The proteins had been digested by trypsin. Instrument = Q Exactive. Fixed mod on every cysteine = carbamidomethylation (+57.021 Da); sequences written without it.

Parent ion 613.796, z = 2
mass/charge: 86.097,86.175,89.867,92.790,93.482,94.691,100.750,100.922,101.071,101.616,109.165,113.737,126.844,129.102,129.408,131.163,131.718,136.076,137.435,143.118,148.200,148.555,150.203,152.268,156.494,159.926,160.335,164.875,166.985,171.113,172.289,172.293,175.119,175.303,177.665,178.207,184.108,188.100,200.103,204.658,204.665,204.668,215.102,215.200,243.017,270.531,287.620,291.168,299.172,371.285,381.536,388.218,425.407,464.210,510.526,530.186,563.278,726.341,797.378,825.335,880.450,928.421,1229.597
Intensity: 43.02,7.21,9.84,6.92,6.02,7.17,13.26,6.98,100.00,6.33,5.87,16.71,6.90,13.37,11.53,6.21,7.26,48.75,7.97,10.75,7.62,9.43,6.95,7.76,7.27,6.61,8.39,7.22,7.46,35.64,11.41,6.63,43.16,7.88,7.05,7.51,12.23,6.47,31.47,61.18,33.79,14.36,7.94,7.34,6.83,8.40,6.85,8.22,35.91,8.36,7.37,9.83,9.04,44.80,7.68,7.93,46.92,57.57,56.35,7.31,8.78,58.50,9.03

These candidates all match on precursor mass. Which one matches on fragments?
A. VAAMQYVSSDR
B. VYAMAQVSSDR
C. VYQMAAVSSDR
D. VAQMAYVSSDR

VAQMAYVSSDR, option D.

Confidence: 99%
Ion assignments:
y1+ 175.119
y4+ 464.210
y5+ 563.278
y6+ 726.341
y7+ 797.378
y8+ 928.421
b2+ 171.113
b3+ 299.172
a2+ 143.118
imm(Q) 101.071
imm(Y) 136.076